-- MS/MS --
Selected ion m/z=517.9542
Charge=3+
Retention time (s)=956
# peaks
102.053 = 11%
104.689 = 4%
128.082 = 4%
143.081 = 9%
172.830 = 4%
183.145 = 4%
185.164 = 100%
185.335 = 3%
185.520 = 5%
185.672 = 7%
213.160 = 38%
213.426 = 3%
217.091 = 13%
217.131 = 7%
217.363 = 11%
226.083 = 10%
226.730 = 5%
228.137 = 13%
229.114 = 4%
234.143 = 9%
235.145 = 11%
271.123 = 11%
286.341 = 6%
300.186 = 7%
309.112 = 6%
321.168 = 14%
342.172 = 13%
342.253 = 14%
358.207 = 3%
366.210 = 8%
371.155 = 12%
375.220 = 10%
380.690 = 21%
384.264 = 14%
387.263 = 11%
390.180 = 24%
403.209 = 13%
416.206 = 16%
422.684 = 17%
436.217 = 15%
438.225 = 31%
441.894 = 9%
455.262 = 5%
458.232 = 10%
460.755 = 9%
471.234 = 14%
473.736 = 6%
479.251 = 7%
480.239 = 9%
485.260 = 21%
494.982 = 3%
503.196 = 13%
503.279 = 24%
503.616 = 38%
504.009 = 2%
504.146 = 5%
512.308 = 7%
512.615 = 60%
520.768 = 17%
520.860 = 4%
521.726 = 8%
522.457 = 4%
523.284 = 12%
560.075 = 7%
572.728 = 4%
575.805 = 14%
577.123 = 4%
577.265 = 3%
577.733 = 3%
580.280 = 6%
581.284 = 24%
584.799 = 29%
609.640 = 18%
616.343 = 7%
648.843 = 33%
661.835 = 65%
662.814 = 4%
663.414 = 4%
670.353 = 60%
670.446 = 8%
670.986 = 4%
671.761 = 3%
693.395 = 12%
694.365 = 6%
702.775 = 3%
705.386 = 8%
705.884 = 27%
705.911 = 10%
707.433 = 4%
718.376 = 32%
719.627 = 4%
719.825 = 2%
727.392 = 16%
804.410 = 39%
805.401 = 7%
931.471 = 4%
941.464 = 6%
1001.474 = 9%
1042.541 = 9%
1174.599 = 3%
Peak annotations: 234.143 -> y2 +SK, 804.410 -> y8, 941.464 -> y9 +H, 471.234 -> y9^2+, 520.768 -> y10^2+ +V, 584.799 -> y11^2+ +Q, 670.353 -> y12^2+ +K[+43.0058], 213.160 -> b2 +VL, 384.264 -> b3 +K[+43.0058], 616.343 -> b11^2+, 575.805 -> y11-H2O^2+, 661.835 -> y12-NH3^2+, 718.376 -> y13-NH3^2+, 366.210 -> b6-NH3^2+, 694.365 -> b13-H2O^2+, 185.164 -> a2, 371.155 -> internal-PDTG
Interpretation: VLK[+43.0058]QVHPDTGISSK
Chance of being right: 70%
Close rivals: [+43.0058]-VLKQVHPDTGISSK 20%
Observed mass: 1550.841 Da

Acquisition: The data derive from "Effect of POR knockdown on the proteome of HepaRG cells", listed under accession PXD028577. Sampled organism(s): Homo sapiens. Sample conditions: strain: HepaRG; material: differentiated HepaRG cells. The proteins had been digested by trypsin. The experiment used 6550 iFunnel Q-TOF LC/MS as its mass spectrometer.